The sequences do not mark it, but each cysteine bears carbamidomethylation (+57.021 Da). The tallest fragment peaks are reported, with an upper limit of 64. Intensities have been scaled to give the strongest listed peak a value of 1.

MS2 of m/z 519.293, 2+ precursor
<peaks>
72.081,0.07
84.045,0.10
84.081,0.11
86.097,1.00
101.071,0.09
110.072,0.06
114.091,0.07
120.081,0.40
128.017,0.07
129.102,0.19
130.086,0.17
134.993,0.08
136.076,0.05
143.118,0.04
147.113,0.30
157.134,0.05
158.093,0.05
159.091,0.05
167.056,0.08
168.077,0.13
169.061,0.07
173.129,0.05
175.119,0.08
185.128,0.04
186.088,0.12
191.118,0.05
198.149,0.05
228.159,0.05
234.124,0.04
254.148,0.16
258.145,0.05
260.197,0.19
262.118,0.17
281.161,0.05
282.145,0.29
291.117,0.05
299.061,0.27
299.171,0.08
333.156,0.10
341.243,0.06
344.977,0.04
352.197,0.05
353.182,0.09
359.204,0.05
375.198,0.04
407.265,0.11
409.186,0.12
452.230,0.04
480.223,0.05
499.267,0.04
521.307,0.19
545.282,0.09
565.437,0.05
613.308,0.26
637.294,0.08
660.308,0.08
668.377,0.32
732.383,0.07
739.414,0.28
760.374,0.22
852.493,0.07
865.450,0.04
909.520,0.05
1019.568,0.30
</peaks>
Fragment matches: Q-17 immonium (84.045) | K-17 immonium (84.081) | L/I immonium (86.097) | a1 (101.071) | F immonium (120.081) | y1-18 (129.102) | y1-17 (130.086) | y1 (147.113) | LA-28 internal (157.134) | a2 (158.093) | b2-18 (168.077) | b2-17 (169.061) | LA internal (185.128) | b2 (186.088) | FN-28 internal (234.124) | y2 (260.197) | FN internal (262.118) | b3-18 (281.161) | b3-17 (282.145) | b3 (299.171) | AFN internal (333.156) | b4-18 (352.197) | b4-17 (353.182) | y3 (407.265) | FNF internal (409.186) | AFNF internal (480.223) | b5-18 (499.267) | y4 (521.307) | b6-18 (613.308) | y5 (668.377) | y6 (739.414) | b7-18 (760.374) | y7 (852.493) | y8 (909.520)
Candidates, best first: {"QGLAFNFLK": "99%"}
Modified residues: none; Elemental formula: C50H76N12O12; Theoretical neutral mass: 1036.5706 Da; Bonds covered: 8 of 8; From protein: U3 small nucleolar RNA-associated protein 20 (UTP20, P35194); Precursor neutral mass: 1036.571 Da

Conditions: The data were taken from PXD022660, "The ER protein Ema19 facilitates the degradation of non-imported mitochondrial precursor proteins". Species in the dataset: Chlamydomonas reinhardtii and Saccharomyces cerevisiae. Experimental condition: material: cell lysate; medium: full medium with 2% glucose; extract: GFP-Trap co-immunoprecipitation, on-bead tryptic digest. The digesting enzyme was trypsin. Recorded on Q Exactive HF. Note that fragments of known charge are reported as if singly charged.